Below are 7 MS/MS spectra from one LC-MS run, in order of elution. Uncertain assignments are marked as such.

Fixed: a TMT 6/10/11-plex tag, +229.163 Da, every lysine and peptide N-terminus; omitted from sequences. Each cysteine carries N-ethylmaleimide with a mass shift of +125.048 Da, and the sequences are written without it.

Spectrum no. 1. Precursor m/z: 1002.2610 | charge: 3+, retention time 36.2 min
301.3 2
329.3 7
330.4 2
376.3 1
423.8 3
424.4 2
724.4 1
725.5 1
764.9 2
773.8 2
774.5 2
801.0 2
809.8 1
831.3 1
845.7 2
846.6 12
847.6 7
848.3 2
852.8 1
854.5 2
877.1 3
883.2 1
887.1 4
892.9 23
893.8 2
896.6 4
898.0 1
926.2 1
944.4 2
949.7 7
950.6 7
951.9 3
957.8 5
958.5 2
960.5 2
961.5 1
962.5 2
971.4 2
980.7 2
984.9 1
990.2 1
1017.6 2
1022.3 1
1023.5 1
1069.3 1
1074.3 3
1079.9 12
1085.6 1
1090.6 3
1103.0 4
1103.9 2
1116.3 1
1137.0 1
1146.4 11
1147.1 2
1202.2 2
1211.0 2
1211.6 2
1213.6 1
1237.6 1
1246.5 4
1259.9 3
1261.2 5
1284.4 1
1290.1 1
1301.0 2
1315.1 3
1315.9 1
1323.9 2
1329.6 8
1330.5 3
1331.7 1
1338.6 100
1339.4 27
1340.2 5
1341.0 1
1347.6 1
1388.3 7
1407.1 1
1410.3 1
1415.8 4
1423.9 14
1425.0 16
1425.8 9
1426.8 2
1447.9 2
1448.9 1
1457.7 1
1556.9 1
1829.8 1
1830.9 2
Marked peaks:
846.6 → y3
423.8 → y3(2+)
1090.6 → y5
1447.9 → y6
1017.6 → y12(2+)
1074.3 → y14(2+)
1103.0 → y15(2+)
1146.4 → y16(2+)
1211.0 → y17(2+)
1246.5 → y18(2+)
1338.6 → y20(2+)
892.9 → y20(3+)
329.3 → b1
971.4 → b9
957.8 → b16(2+)
1079.9 → b18(2+)
1315.1 → b20(2+)
877.1 → b20(3+)
1329.6 → y20-18(2+) or y20-17(2+)
847.6 → y3 M+1
1448.9 → y6 M+1
ID: VPSAESGGGLQSSAVKEDLKK picked at isotope +1
Reliability: 95%
Mods: only the fixed ones | Explained intensity: 52% | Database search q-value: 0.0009

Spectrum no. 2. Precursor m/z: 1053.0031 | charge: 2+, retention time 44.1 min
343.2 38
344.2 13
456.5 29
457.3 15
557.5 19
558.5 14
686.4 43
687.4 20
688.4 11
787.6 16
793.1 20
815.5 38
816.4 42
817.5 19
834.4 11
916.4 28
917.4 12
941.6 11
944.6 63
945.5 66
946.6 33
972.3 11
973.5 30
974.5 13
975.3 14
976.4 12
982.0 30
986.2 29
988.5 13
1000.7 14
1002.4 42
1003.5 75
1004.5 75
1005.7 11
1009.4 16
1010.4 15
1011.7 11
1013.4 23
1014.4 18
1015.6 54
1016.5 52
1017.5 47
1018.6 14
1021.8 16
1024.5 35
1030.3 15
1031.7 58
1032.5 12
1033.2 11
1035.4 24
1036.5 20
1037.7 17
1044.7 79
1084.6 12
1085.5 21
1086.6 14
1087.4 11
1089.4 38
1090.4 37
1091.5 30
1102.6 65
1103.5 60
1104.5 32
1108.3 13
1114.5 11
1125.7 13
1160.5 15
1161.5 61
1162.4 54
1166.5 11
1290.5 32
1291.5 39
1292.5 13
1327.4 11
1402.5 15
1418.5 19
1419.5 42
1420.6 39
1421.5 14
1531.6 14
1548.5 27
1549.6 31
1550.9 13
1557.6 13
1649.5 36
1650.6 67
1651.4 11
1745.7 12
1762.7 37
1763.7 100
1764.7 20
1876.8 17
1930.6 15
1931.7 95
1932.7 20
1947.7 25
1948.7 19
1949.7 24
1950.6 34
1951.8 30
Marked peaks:
1003.5 → y7
1090.4 → y8
1161.5 → y9
1290.5 → y10
1419.5 → y11
1649.5 → y13
1762.7 → y14
343.2 → b1
456.5 → b2
557.5 → b3
686.4 → b4
815.5 → b5
944.6 → b6
1015.6 → b7
1102.6 → b8
1745.7 → y14-17
1084.6 → b8-18
787.6 → a5
687.4 → b4 M+1
1091.5 → y8 M+1
1162.4 → y9 M+1
1420.6 → y11 M+1
ID: ILTEEEASPQCQ[Deamidated]MDR
Reliability: 80%
Next best: ILTEEEASPQ[Deamidated]CQMDR (10%)

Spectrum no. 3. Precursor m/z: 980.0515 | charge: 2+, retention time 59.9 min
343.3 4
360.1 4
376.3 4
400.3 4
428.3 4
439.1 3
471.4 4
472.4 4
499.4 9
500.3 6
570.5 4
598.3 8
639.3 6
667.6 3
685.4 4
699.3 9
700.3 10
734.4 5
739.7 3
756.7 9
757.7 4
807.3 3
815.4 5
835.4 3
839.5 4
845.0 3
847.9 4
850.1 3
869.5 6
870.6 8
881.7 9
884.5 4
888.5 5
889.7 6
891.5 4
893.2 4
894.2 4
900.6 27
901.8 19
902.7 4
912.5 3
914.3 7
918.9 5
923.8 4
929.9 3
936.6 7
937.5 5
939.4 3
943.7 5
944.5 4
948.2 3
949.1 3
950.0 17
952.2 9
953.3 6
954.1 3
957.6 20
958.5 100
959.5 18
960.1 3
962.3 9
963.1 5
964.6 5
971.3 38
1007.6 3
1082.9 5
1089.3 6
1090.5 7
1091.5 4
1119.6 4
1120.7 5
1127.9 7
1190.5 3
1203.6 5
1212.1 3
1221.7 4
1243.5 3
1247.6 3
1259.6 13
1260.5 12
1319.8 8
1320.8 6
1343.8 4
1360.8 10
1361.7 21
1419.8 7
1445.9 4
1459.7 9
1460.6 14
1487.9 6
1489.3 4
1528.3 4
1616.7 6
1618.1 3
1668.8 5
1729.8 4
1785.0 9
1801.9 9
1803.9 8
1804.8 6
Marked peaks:
639.3 → y4
839.5 → y6
952.2 → y7
1259.6 → y10
1360.8 → y11
1459.7 → y12
343.3 → b1
400.3 → b2
499.4 → b3
598.3 → b4
699.3 → b5
756.7 → b6
869.5 → b7
1119.6 → b9
1319.8 → b11
471.4 → a3
570.5 → a4
971.3 → parent-17(2+)
757.7 → b6 M+1
953.3 → y7 M+1
1260.5 → y10 M+1
1320.8 → b11 M+1
ID: LGVVTGLHLAEVCHR picked at isotope +1
Reliability: 99%
Mods: only the fixed ones | Explained intensity: 24% | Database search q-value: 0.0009

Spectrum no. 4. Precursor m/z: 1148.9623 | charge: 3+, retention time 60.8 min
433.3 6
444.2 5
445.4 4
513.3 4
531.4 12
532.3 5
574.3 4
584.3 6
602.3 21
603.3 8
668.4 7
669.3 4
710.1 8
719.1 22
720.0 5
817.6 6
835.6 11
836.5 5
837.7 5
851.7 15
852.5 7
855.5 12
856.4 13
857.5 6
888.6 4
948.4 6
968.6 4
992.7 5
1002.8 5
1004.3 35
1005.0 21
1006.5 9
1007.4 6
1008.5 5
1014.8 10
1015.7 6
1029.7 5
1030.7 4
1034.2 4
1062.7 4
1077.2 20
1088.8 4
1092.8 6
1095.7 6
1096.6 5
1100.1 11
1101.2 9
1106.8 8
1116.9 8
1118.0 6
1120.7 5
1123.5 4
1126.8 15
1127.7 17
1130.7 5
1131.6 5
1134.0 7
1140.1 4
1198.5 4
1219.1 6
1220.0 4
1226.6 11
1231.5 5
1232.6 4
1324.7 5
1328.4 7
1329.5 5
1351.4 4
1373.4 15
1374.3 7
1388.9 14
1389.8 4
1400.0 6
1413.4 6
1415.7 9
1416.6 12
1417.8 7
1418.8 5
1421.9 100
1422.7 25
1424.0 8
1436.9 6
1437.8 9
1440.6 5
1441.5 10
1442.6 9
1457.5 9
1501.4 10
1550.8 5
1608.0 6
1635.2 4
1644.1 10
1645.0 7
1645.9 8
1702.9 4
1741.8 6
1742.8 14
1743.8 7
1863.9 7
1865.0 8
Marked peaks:
668.4 → y5
1416.6 → y12
1645.9 → y14
1742.8 → y15
1004.3 → y18(2+)
1226.6 → y20(2+)
1324.7 → y22(2+)
1373.4 → y23(2+)
1421.9 → y24(2+)
1457.5 → y25(2+)
444.2 → b2
531.4 → b3
602.3 → b4
992.7 → b8
1436.9 → b10
719.1 → b10(2+)
851.7 → b13(2+)
1014.8 → b16(2+)
1106.8 → b18(2+)
1388.9 → b23(2+)
1437.8 → b24(2+)
513.3 → b3-18
584.3 → b4-18
532.3 → b3 M+1
603.3 → b4 M+1
1417.8 → y12 M+1
1743.8 → y15 M+1
ID: DVSAPPPVSKPPAPTQPSPQPQ[Deamidated]IPCPAR picked at isotope +1
Reliability: 40%
Next best: DVSAPPPVSKPPAPTQPSPQ[Deamidated]PQIPCPAR picked at isotope +1 (30%); DVSAPPPVSKPPAPTQ[Deamidated]PSPQPQIPCPAR picked at isotope +1 (15%)

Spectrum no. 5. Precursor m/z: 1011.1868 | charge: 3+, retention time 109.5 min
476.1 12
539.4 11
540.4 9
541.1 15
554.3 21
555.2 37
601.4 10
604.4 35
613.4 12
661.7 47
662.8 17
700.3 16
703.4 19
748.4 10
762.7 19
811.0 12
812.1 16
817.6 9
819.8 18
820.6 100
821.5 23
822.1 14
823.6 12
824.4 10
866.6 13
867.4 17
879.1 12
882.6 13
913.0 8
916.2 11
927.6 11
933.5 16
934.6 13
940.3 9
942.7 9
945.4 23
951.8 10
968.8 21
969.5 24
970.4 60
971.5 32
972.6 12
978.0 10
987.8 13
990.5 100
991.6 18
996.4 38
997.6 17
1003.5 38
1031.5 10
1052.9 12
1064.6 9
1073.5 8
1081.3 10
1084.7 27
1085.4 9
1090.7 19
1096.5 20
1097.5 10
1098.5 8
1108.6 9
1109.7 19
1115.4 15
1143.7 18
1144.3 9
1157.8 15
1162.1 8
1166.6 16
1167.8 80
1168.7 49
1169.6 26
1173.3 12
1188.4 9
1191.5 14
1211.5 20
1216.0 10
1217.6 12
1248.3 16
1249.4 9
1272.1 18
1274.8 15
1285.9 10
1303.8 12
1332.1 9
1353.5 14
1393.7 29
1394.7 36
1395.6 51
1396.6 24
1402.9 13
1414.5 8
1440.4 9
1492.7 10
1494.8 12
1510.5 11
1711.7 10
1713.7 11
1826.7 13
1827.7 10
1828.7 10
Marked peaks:
604.4 → y2
703.4 → y3
1096.5 → y6
1167.8 → y7
1393.7 → y9
1031.5 → y15(2+)
613.4 → b4
823.6 → b6
970.4 → b7
554.3 → b8(2+)
661.7 → b10(2+)
762.7 → b12(2+)
968.8 → b16(2+)
1090.7 → b8-17
971.5 → b7 M+1
1097.5 → y6 M+1
1168.7 → y7 M+1
ID: VVNAPIFHVN[Deamidated]SDDPEAVMYVCK
Reliability: 80%
Next best: another sequence or form (20%)

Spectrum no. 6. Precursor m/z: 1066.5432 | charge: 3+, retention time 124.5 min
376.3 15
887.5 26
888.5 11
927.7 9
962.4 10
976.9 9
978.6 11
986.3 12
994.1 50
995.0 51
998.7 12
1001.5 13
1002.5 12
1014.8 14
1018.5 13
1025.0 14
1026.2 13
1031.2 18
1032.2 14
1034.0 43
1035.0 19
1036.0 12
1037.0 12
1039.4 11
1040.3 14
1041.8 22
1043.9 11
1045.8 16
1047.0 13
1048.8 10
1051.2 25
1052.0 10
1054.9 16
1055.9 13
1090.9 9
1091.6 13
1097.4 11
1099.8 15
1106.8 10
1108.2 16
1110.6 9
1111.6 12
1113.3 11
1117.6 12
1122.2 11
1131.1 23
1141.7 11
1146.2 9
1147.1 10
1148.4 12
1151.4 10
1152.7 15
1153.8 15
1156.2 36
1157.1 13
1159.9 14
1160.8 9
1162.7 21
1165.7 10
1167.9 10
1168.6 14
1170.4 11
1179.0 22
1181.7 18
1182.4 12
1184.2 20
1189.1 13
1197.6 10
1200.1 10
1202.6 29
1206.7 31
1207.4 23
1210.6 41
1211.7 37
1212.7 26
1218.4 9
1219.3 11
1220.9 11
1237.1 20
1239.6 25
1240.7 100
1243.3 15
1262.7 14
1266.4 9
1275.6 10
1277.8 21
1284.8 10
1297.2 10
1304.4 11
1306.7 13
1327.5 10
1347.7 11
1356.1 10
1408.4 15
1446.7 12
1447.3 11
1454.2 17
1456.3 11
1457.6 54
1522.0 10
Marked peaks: -
ID: unassigned

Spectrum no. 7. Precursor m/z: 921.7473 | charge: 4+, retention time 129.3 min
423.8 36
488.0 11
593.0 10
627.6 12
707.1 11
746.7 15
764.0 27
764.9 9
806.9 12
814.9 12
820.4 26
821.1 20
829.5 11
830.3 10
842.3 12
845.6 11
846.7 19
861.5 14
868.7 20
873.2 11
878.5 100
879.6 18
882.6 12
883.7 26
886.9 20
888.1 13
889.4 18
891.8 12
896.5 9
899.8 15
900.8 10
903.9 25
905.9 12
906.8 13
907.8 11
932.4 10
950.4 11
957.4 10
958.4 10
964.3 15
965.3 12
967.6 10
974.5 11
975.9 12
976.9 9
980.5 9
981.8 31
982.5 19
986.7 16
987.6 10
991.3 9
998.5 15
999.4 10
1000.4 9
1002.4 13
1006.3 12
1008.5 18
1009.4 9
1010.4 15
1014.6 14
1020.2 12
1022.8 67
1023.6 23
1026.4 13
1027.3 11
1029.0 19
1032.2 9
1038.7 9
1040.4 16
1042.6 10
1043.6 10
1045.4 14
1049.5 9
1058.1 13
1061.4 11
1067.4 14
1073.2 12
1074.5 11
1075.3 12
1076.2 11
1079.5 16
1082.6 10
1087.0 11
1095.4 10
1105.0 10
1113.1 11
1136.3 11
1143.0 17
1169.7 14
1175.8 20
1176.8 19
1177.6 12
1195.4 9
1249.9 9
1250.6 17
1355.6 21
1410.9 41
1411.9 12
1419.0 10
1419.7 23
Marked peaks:
1022.8 → y17(2+)
1136.3 → y19(2+)
423.8 → b4(2+)
974.5 → b5
488.0 → b5(2+)
707.1 → b8(2+)
764.0 → b9(2+)
ID: SKGDQPLCNIPIENILAVERLEEESFR picked at isotope +1
Reliability: 65%
Next best: another sequence or form (35%)

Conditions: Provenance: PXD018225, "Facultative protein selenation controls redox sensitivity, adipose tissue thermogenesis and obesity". The biological source of the sample is Mus musculus. The peptides come from proteins digested with trypsin. Run on LTQ Orbitrap Velos, fragmented with CID. Low-resolution MS/MS; allow 0.5 m/z on fragment masses.